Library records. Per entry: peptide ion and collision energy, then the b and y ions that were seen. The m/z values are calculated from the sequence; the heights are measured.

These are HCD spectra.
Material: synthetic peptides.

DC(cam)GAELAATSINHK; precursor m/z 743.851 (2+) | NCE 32
m/z: 147.11 Int.: 163 (y1)
m/z: 276.06 Int.: 484 (b2)
m/z: 284.17 Int.: 348 (y2)
m/z: 333.09 Int.: 938 (b3)
m/z: 398.21 Int.: 400 (y3)
m/z: 404.12 Int.: 524 (b4)
m/z: 511.30 Int.: 91 (y4)
m/z: 533.17 Int.: 442 (b5)
m/z: 598.33 Int.: 327 (y5)
m/z: 606.32 Int.: 70 (y12++)
m/z: 646.25 Int.: 206 (b6)
m/z: 686.34 Int.: 84 (y13++)
m/z: 699.38 Int.: 399 (y6)
m/z: 717.29 Int.: 78 (b7)
m/z: 770.42 Int.: 639 (y7)
m/z: 788.32 Int.: 53 (b8)
m/z: 841.45 Int.: 999 (y8)
m/z: 954.54 Int.: 505 (y9)
m/z: 1083.58 Int.: 399 (y10)
m/z: 1154.62 Int.: 83 (y11)
m/z: 1211.64 Int.: 272 (y12)

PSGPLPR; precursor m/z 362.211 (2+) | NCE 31
m/z: 175.12 Int.: 49 (y1)
m/z: 185.09 Int.: 92 (b2)
m/z: 241.66 Int.: 41 (y4++)
m/z: 242.11 Int.: 46 (b3)
m/z: 270.17 Int.: 9 (y5++)
m/z: 272.17 Int.: 92 (y2)
m/z: 339.17 Int.: 2 (b4)
m/z: 385.26 Int.: 20 (y3)
m/z: 452.25 Int.: 9 (b5)
m/z: 482.31 Int.: 136 (y4)
m/z: 539.33 Int.: 495 (y5)
m/z: 626.36 Int.: 999 (y6)

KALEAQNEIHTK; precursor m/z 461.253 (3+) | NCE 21
m/z: 147.11 Int.: 86 (y1)
m/z: 200.14 Int.: 38 (b2)
m/z: 248.16 Int.: 297 (y2)
m/z: 249.66 Int.: 42 (y4++)
m/z: 257.16 Int.: 28 (b5++)
m/z: 313.22 Int.: 79 (b3)
m/z: 314.18 Int.: 39 (y5++)
m/z: 321.18 Int.: 181 (b6++)
m/z: 371.20 Int.: 241 (y6++)
m/z: 378.21 Int.: 78 (b7++)
m/z: 385.22 Int.: 345 (y3)
m/z: 435.23 Int.: 128 (y7++)
m/z: 442.27 Int.: 295 (b4)
m/z: 442.73 Int.: 195 (b8++)
m/z: 470.75 Int.: 139 (y8++)
m/z: 498.30 Int.: 604 (y4)
m/z: 513.30 Int.: 500 (b5)
m/z: 535.27 Int.: 150 (y9++)
m/z: 567.80 Int.: 314 (b10++)
m/z: 591.81 Int.: 330 (y10++)
m/z: 618.32 Int.: 284 (b11++)
m/z: 627.33 Int.: 999 (y11++)
m/z: 627.35 Int.: 999 (y5)
m/z: 641.36 Int.: 347 (b6)
m/z: 741.39 Int.: 891 (y6)
m/z: 755.40 Int.: 168 (b7)
m/z: 869.45 Int.: 43 (y7)
m/z: 884.45 Int.: 151 (b8)
m/z: 940.48 Int.: 36 (y8)
m/z: 997.53 Int.: 69 (b9)

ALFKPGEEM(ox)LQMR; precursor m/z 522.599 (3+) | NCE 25
m/z: 175.12 Int.: 29 (y1)
m/z: 185.13 Int.: 231 (b2)
m/z: 306.16 Int.: 61 (y2)
m/z: 332.20 Int.: 12 (b3)
m/z: 347.67 Int.: 18 (y5++)
m/z: 434.22 Int.: 112 (y3)
m/z: 436.73 Int.: 15 (b8++)
m/z: 510.25 Int.: 16 (b9++)
m/z: 547.30 Int.: 144 (y4)
m/z: 553.75 Int.: 387 (y9++)
m/z: 617.80 Int.: 137 (y10++)
m/z: 691.33 Int.: 999 (y11++)
m/z: 694.34 Int.: 50 (y5)
m/z: 743.41 Int.: 36 (b7)
m/z: 747.88 Int.: 90 (y12++)
m/z: 872.45 Int.: 55 (b8)
m/z: 1019.49 Int.: 16 (b9)
m/z: 1106.50 Int.: 182 (y9)

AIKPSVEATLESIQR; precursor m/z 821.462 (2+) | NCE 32
m/z: 175.12 Int.: 30 (y1)
m/z: 185.13 Int.: 31 (b2)
m/z: 503.29 Int.: 72 (y4)
m/z: 665.35 Int.: 78 (y12++)
m/z: 729.40 Int.: 184 (y13++)
m/z: 745.42 Int.: 41 (y6)
m/z: 846.47 Int.: 83 (y7)
m/z: 917.51 Int.: 136 (y8)
m/z: 1046.55 Int.: 164 (y9)
m/z: 1145.62 Int.: 80 (y10)
m/z: 1232.65 Int.: 130 (y11)
m/z: 1329.70 Int.: 999 (y12)

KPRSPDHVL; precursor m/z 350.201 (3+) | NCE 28
m/z: 132.10 Int.: 334 (y1)
m/z: 231.17 Int.: 288 (y2)
m/z: 235.15 Int.: 217 (b4++)
m/z: 341.19 Int.: 107 (b6++)
m/z: 409.72 Int.: 999 (b7++)
m/z: 459.25 Int.: 113 (b8++)
m/z: 460.75 Int.: 990 (y8++)
m/z: 681.37 Int.: 345 (b6)

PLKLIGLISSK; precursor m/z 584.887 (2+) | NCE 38
m/z: 147.11 Int.: 992 (y1)
m/z: 211.14 Int.: 999 (b2)
m/z: 234.14 Int.: 525 (y2)
m/z: 321.18 Int.: 931 (y3)
m/z: 339.24 Int.: 308 (b3)
m/z: 434.26 Int.: 182 (y4)
m/z: 452.32 Int.: 501 (b4)
m/z: 547.34 Int.: 105 (y5)
m/z: 565.41 Int.: 108 (b5)
m/z: 604.37 Int.: 956 (y6)
m/z: 622.43 Int.: 94 (b6)
m/z: 717.45 Int.: 999 (y7)
m/z: 830.53 Int.: 950 (y8)
m/z: 958.63 Int.: 828 (y9)
m/z: 1071.71 Int.: 105 (y10)

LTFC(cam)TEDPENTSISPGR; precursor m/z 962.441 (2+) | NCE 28
m/z: 175.12 Int.: 30 (y1)
m/z: 215.14 Int.: 69 (b2)
m/z: 232.14 Int.: 9 (y2)
m/z: 329.19 Int.: 488 (y3)
m/z: 362.21 Int.: 12 (b3)
m/z: 416.22 Int.: 681 (y8++)
m/z: 416.23 Int.: 681 (y4)
m/z: 522.24 Int.: 75 (b4)
m/z: 529.31 Int.: 70 (y5)
m/z: 616.34 Int.: 156 (y6)
m/z: 701.83 Int.: 9 (y13++)
m/z: 717.39 Int.: 101 (y7)
m/z: 752.33 Int.: 41 (b6)
m/z: 781.84 Int.: 52 (y14++)
m/z: 831.43 Int.: 84 (y8)
m/z: 855.38 Int.: 124 (y15++)
m/z: 867.36 Int.: 227 (b7)
m/z: 960.47 Int.: 12 (y9)
m/z: 1057.53 Int.: 999 (y10)
m/z: 1093.45 Int.: 10 (b9)
m/z: 1172.55 Int.: 341 (y11)
m/z: 1301.60 Int.: 189 (y12)
m/z: 1308.54 Int.: 12 (b11)
m/z: 1402.64 Int.: 183 (y13)
m/z: 1508.66 Int.: 17 (b13)
m/z: 1562.68 Int.: 62 (y14)